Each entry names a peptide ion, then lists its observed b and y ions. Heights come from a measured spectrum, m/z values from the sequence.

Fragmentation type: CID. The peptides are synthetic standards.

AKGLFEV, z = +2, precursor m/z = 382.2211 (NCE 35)
118.086 17 y1
200.139 14 b2
247.129 9 y2
323.682 18 b6²⁺
346.703 3 y6²⁺
370.245 29 b4
394.197 24 y3
517.313 21 b5
564.303 19 y5
646.356 100 b6
692.398 2 y6

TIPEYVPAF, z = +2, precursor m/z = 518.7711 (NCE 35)
166.086 37 y1
215.139 19 b2
237.123 3 y2
334.176 93 y3
433.245 34 y4
441.234 14 b4
596.308 2 y5
604.298 27 b5
703.366 100 b6
725.350 7 y6
800.419 5 b7
822.403 49 y7
871.456 59 b8

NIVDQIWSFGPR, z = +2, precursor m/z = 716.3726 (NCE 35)
228.134 12 b2
272.172 13 y2
327.203 16 b3
329.193 32 y3
442.230 6 b4
476.262 33 y4
553.275 4 y9²⁺
563.294 79 y5
570.288 10 b5
602.809 24 y10²⁺
659.351 4 y11²⁺
683.372 52 b6
749.373 100 y6
862.457 28 y7
869.452 36 b7
956.484 14 b8
990.516 16 y8
1103.552 17 b9
1105.542 53 y9
1160.573 11 b10
1204.611 62 y10

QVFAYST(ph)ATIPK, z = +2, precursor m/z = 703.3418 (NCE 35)
228.134 6 b2
244.166 35 y2
355.678 2 y6²⁺
357.250 18 y3
375.203 7 b3
399.194 2 y7²⁺
446.240 7 b4
458.297 3 y4
480.726 3 y8²⁺
516.244 5 y9²⁺
529.334 3 y5
589.778 16 y10²⁺
609.303 100 b5
639.312 33 y11²⁺
696.335 6 b6
710.348 6 y6
797.380 73 y7
877.349 1 b7
960.444 40 y8
1031.481 20 y9
1049.434 11 b9
1162.518 15 b10
1178.549 37 y10
1259.571 3 b11
1277.618 2 y11

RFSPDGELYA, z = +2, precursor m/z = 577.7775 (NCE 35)
253.118 17 y2
304.177 1 b2
366.202 7 y3
391.209 5 b3
451.722 15 b8²⁺
533.254 100 b9²⁺
603.289 1 b5
764.346 3 y7
789.353 11 b7
902.437 42 b8

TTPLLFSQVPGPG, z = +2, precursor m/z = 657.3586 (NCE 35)
230.114 2 y3
327.166 35 y4
413.239 2 b4
426.235 6 y5
526.324 5 b5
554.293 3 y6
641.325 100 y7
673.392 55 b6
760.424 1 b7
788.394 7 y8
888.483 5 b8
901.478 3 y9
987.551 35 b9
1141.625 1 b11